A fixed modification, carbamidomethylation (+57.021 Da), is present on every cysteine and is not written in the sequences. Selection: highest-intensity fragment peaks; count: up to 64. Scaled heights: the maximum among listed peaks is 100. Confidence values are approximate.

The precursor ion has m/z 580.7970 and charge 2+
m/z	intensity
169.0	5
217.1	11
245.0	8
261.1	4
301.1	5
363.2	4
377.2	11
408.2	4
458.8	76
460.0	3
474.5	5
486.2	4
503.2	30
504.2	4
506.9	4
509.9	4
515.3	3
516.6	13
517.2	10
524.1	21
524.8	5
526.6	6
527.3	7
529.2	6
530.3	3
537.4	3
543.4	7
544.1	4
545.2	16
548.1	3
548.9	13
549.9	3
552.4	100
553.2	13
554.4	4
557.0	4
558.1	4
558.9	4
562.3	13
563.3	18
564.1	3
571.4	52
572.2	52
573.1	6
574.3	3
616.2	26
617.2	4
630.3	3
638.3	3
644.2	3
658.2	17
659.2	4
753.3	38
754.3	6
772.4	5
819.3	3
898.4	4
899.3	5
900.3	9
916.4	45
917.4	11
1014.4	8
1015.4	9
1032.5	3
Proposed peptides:
1) IMYHINQNK (prob. 0.99)
Calculated mass: 1159.5808 Da | Cleavages seen: 8 of 8 | Order not shown by the fragments: none
Peak labels:
- 217.1: a2
- 245.0: b2
- 261.1: y2
- 377.2: y6²⁺
- 408.2: b3
- 458.8: y7²⁺
- 486.2: y4-NH3
- 503.2: y4
- 504.2: y4 13C
- 517.2: a4
- 524.1: y8²⁺
- 545.2: b4
- 571.4: precursor-H2O²⁺
- 616.2: y5
- 617.2: y5 13C
- 658.2: b5
- 659.2: b5 13C
- 753.3: y6
- 772.4: b6
- 899.3: y7-NH3
- 900.3: b7
- 916.4: y7
- 917.4: y7 13C
- 1014.4: b8

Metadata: Conditions of this sample: run type: standard; material: synthetic tryptic peptide pool. For these measurements the instrument was Orbitrap Fusion ETD and fragmentation was done by CID. Expect fragment mass errors of up to 0.5 m/z. The peptides are synthetic standards.